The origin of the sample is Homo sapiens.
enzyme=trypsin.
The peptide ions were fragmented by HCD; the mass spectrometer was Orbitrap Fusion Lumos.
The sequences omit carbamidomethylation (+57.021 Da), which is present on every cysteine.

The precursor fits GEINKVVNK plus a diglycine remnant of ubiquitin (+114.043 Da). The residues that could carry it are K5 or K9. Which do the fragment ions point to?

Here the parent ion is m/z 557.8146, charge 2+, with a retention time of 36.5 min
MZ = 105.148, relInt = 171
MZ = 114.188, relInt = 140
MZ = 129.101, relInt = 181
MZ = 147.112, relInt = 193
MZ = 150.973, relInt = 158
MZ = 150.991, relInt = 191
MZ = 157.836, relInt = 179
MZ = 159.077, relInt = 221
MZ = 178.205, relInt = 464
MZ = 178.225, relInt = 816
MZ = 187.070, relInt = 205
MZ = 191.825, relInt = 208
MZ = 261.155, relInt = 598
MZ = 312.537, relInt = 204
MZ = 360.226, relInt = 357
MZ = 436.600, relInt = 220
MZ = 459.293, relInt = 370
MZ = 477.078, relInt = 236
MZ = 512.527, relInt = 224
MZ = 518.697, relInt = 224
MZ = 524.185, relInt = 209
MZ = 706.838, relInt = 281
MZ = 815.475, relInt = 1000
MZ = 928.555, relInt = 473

The position is K5, as in GEINK[+114.0429]VVNK. y1 at 147.112, y3 at 360.226 and y4 at 459.293: consistent with K5, not with K9.

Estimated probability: 0.99
What each peak is: y1 +K at 147.112, y2 +N at 261.155, y3 +V at 360.226, y4 +V at 459.293, y6 +NK[+114.0429] at 815.475, y7 +I at 928.555, b2 +GE at 187.070, y1-H2O at 129.101, a2 at 159.077